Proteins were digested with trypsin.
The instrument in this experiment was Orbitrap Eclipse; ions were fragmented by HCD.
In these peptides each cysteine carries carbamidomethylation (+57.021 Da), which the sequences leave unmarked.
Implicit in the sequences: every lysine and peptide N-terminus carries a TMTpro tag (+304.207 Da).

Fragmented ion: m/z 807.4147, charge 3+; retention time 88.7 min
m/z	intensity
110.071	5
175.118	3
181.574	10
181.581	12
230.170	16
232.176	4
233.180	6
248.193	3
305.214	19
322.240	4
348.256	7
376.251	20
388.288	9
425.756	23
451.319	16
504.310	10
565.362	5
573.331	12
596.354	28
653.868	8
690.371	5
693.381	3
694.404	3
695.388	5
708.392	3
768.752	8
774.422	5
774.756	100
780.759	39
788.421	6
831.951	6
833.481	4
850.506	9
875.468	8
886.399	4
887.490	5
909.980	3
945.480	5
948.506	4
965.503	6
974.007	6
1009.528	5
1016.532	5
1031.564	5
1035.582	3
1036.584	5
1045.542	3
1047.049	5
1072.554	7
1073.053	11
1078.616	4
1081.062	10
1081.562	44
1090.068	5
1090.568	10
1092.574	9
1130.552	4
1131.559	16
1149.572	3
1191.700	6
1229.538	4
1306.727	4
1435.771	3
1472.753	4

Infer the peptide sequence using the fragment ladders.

Precursor (3+) at m/z 807.4147: neutral mass 2419.222 Da.

y ladder as read from the C-terminus, with water plus a proton (19.018) as the base:
y1 451.319: +432.301 = K(+304.21)
y2 565.362: +114.043 = N
y3 694.404: +129.042 = E
y4 850.506: +156.102 = R
y6 1078.616: +228.110 = a gap consistent with D + L/I, or E + V, or M + P
y7 1191.700: +113.084 = L/I
y8 1306.727: +115.027 = D
y9 1435.771: +129.044 = E
MH+ minus the last y ion: 984.46 = a gap, not read here

The b series goes from the N-terminus, and its starting value is a proton (1.007):
b1 376.251: +375.244 = A with the terminal +304.21
b2 504.310: +128.059 = Q
b(n) 886.399: +382.089 = a gap, not read here
b(n) 1229.538: +343.139 = a gap, not read here

Across the two ladders, b 886.399 to the complement of y 1435.771: 99.07 = V

Partial sequence: AQ{382.089}VEDL{228.110}RENK. L = Leu or Ile.

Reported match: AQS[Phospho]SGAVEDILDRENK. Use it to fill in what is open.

S[Phospho]SGA accounts for the 382.089 gap (calc. 382.089).
LD accounts for the 228.110 gap (calc. 228.111).
The whole peptide comes to 2419.224 Da, against 2419.222 measured.

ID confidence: 0.95
Interpreted peaks:
- intact tag, 305.214
- a_1, 348.256
- b_1, 376.251
- y_4++, 425.756
- y_1, 451.319
- b_2, 504.310
- y_2, 565.362
- b_3-H3PO4, 573.331
- y_7++, 596.354
- y_8++, 653.868
- y_3, 694.404
- precursor-H3PO4+++, 774.756
- b_6-H3PO4, 788.421
- y_12++, 831.951
- y_4-NH3, 833.481
- y_4, 850.506
- y_13++, 875.468
- b_6, 886.399
- b_7-H3PO4, 887.490
- y_14-H3PO4++, 909.980
- y_5-NH3, 948.506
- y_15-H3PO4++, 974.007
- b_8-H3PO4, 1016.532
- y_6, 1078.616
- b_9-H3PO4, 1131.559
- y_7, 1191.700
- b_9, 1229.538
- y_8, 1306.727
- y_9, 1435.771
- b_12-H3PO4, 1472.753